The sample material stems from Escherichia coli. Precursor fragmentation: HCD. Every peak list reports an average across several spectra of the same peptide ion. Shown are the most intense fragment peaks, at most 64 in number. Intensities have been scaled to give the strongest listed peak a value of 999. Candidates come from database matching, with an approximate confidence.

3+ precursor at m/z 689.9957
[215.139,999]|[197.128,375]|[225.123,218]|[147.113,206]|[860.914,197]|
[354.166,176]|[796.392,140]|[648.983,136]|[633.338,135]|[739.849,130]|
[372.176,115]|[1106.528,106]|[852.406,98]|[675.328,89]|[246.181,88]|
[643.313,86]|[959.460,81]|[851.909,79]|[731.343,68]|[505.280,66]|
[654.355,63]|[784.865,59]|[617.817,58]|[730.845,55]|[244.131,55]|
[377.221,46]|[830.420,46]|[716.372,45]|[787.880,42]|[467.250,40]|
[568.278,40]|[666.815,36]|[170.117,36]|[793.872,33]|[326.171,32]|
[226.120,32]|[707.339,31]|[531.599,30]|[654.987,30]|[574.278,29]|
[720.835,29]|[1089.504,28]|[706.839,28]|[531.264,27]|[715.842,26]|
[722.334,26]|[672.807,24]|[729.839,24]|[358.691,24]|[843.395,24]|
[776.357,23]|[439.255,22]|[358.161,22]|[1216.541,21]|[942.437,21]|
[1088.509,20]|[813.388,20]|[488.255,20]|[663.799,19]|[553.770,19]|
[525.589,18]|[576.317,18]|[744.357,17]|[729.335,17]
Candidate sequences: {"EIELEDKFENM[+57.0215]GAQMVK": "favoured", "EIELEDK[+57.0215]FENMGAQMVK": "outside chance", "EIELEDKFE[+57.0215]NMGAQMVK": "outside chance"}
The site of the modification is ambiguous.
Protein: Chaperonin GroEL (groEL, P0A6F5); Position in protein: 59-75
Annotated peaks under the best match: y(1) at 147.11 | a(2) at 215.14 | b(2)-H2O at 225.12 | DK internal at 244.13 | y(2) at 246.18 | b(3)-H2O at 354.17 | LED internal at 358.16 | b(3) at 372.18 | y(3) at 377.22 | b(4)-H2O at 467.25 | y(4)-NH3 at 488.26 | y(4) at 505.28 | y(5) at 576.32 | y(6) at 633.34 | b(6) at 729.34